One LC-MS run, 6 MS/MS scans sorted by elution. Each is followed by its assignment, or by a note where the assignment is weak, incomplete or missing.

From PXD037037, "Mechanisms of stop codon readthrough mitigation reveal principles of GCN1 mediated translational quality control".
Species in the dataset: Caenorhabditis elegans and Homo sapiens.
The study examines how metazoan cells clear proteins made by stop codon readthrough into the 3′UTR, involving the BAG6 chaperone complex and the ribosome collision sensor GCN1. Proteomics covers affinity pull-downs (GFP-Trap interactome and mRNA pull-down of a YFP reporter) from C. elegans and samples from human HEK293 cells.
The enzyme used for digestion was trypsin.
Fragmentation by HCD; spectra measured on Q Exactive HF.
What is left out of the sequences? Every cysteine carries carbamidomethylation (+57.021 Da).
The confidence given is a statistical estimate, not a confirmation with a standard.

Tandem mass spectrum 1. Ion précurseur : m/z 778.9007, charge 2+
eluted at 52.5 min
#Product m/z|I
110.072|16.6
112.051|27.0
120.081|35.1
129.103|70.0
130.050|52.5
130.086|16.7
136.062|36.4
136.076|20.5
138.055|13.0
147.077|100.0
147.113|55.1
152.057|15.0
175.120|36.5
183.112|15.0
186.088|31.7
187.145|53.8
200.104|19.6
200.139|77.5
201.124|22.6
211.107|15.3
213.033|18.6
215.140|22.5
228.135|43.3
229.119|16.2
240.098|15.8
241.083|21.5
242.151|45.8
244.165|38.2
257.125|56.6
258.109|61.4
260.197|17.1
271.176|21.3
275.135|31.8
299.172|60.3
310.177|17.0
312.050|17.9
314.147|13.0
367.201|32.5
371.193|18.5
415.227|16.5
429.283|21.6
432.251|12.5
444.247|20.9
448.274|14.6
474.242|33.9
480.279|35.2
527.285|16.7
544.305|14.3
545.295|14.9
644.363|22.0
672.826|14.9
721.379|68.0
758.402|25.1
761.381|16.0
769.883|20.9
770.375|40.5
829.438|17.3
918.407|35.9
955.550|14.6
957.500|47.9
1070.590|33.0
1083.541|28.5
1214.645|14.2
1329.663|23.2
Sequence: NLDSGN(deam)GQLIDGKPK, good, 95%
Residues whose order the peaks leave open: N1-L2, S4-G5, G7-I10, G12-K13
Peak labels:
  129.103 y1-H2O
  130.086 y1-NH3
  147.113 y1
  200.139 a2
  211.107 b2-NH3
  228.135 b2
  244.165 y2
  299.172 int(GQL)
  429.283 y4
  527.285 y5-NH3
  544.305 y5
  769.883 parent-H2O++
  770.375 parent-NH3++
  955.550 y9
  1070.590 y10
  1214.645 y12
  1329.663 y13

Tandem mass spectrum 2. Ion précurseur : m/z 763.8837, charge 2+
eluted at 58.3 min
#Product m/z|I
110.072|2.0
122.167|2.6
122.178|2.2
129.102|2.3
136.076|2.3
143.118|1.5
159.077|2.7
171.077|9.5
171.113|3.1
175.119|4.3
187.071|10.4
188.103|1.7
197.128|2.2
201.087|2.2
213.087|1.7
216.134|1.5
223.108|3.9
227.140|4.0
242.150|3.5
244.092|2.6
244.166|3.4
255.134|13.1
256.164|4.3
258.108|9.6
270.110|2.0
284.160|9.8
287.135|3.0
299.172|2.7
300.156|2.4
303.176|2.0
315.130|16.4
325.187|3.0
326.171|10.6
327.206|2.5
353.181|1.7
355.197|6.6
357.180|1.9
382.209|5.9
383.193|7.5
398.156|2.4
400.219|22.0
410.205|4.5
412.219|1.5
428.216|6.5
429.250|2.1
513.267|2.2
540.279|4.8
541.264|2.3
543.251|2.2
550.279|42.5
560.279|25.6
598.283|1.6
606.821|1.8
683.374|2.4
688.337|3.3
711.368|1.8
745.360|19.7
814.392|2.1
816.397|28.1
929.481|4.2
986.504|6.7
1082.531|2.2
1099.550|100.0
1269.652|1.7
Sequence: GEAGLP(ox)GIAGQP(ox)GSGAR, fair, 75% / something else, speculative, 25%
Peak labels:
  143.118 int(GL-CO)
  159.077 a2
  171.077 int(P(ox)G)
  171.113 int(GL)
  175.119 y1
  187.071 b2
  201.087 int(EA)
  227.140 int(LP(ox))
  242.150 int(AGL)
  258.108 b3
  284.160 int(GLP(ox))
  287.135 a4
  299.172 int(GIAG)
  303.176 y3
  315.130 b4
  355.197 int(AGLP(ox))
  400.219 a5
  410.205 b5-H2O
  412.219 int(P(ox)GIAG)
  428.216 b5
  513.267 a6
  540.279 int(P(ox)GIAGQ)
  541.264 b6
  543.251 y6-NH3
  550.279 y12++
  560.279 y6
  598.283 b7
  606.821 y13++
  683.374 a8
  688.337 y7
  711.368 b8
  745.360 y8
  816.397 y9
  929.481 y10
  986.504 y11
  1082.531 y12-NH3
  1099.550 y12
  1269.652 y14

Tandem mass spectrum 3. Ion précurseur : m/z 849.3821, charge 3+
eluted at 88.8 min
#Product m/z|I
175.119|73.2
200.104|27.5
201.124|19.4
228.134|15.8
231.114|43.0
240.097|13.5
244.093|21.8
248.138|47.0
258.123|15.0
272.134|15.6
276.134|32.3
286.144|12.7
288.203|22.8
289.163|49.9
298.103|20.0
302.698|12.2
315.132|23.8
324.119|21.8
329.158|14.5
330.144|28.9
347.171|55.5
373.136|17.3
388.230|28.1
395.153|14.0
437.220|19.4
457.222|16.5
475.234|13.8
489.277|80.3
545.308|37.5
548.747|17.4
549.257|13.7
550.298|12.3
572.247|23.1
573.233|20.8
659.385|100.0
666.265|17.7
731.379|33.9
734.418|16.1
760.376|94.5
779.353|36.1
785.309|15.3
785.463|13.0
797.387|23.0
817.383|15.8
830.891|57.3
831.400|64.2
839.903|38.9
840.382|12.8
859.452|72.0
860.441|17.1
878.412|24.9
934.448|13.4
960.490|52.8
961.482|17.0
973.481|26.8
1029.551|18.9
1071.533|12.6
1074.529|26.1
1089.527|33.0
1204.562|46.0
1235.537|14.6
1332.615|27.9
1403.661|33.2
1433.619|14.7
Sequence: FEHDHIVAM(ox)N(deam)TCTNGAWGAEIR, tentative, 60% / FEHDHIVAM(ox)NTCTNGAWGAEIR selected as M+1, speculative, 20% / FEHDHIVAM(ox)NTCTN(deam)GAWGAEIR, speculative, 10%
Either deamidation, or the instrument picked a heavier isotope.
Peak labels, assuming the first:
  175.119 y1
  288.203 y2
  475.234 b8++
  545.308 y5
  548.747 b9++
  666.265 b5
  731.379 y6
  779.353 b6
  859.452 y8
  878.412 b7
  973.481 y9
  1074.529 y10
  1433.619 y13-NH3

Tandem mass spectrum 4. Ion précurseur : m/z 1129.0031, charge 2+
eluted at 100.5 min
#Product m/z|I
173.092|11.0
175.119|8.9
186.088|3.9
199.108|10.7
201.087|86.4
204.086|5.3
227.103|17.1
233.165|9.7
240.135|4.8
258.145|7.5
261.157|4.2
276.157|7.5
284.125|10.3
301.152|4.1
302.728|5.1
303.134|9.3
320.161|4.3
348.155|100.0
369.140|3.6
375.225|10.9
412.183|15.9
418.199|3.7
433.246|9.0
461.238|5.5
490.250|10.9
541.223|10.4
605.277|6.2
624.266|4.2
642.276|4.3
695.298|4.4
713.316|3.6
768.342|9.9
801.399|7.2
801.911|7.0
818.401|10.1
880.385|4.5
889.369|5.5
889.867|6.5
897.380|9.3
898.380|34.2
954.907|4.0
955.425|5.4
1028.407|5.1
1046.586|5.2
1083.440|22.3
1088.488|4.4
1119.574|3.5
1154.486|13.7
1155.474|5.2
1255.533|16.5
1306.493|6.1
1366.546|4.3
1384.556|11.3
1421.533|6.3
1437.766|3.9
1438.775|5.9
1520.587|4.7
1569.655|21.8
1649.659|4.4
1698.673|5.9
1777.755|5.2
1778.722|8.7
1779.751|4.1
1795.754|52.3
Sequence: AEFLPEGQETAGEEYDDVEK selected as M+1, firm, 99%
Residues whose order the peaks leave open: A1-E2, P5-E6, G7-Q8, G12-E13, E19-K20
Peak labels:
  173.092 a2
  186.088 int(GQ)
  199.108 int(PE-CO)
  201.087 b2
  227.103 int(PE)
  233.165 int(FL-CO)
  258.145 y2-H2O
  261.157 int(FL)
  276.157 y2
  284.125 int(PEG)
  320.161 a3
  348.155 b3
  375.225 y3
  412.183 int(PEGQ)
  433.246 a4
  461.238 b4
  490.250 y4
  541.223 int(PEGQE)
  605.277 y5
  642.276 int(PEGQET)
  768.342 y6
  889.369 y16-H2O++
  889.867 y16-NH3++
  897.380 y7
  898.380 y16++
  1083.440 y9
  1154.486 y10
  1255.533 y11
  1366.546 y12-H2O
  1384.556 y12
  1569.655 y14
  1777.755 y16-H2O
  1778.722 y16-NH3
  1795.754 y16

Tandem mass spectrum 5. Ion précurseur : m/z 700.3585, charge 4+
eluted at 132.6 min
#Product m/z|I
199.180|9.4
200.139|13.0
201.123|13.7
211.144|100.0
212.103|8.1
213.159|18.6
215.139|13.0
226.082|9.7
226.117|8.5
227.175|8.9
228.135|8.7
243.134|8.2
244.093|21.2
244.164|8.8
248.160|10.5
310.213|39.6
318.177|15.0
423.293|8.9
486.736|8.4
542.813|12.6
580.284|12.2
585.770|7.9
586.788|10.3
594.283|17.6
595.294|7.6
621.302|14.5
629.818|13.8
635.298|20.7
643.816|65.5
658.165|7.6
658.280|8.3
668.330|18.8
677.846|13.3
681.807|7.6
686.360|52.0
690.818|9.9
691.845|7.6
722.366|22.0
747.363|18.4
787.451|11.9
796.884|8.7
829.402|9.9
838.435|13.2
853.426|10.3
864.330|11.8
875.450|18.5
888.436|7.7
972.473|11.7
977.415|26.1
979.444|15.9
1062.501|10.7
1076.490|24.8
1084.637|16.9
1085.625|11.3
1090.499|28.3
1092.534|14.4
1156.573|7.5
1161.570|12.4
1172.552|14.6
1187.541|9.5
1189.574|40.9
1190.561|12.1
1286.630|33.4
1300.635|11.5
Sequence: VAVHPSMPCLIVIETDHASYTEVTK selected as M+1, good, 90%
Residues whose order the peaks leave open: V1-M7, P8-C9, E14-T21, E22-V23, T24-K25
Peak labels:
  248.160 y2
  681.807 y12-H2O++
  690.818 y12++
  722.366 b7
  747.363 y13++
  796.884 y14++
  853.426 y15++
  979.444 b9
  1092.534 b10
  1161.570 b21++

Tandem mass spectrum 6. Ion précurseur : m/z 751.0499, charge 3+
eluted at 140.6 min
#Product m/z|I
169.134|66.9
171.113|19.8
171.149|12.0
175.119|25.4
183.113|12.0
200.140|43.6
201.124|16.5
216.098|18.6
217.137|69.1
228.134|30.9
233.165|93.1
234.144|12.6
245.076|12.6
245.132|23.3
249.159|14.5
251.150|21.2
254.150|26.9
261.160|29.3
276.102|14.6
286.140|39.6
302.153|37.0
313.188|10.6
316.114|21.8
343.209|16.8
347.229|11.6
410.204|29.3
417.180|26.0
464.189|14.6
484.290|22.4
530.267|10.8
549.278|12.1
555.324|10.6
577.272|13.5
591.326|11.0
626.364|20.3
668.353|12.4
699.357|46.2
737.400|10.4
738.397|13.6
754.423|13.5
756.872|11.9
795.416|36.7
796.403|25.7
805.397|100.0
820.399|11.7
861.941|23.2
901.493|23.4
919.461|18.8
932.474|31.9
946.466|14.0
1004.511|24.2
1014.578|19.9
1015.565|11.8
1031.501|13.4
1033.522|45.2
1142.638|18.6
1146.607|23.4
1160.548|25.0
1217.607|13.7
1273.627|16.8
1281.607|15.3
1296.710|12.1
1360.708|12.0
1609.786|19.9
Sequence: FLNTDEAVAM(ox)GALFQAAHLSK selected as M+1, firm, 99%
Residues whose order the peaks leave open: F1-L2, N3-V8, A9-M10, G11-A12, S20-K21
Peak labels:
  233.165 a2
  234.144 y2
  261.160 b2
  347.229 y3
  484.290 y4
  555.324 y5
  626.364 y6
  737.400 y7-NH3
  738.397 y7-NH3 M+1
  754.423 y7
  901.493 y8
  1014.578 y9
  1142.638 y11
  1296.710 y13-CH4SO
  1360.708 y13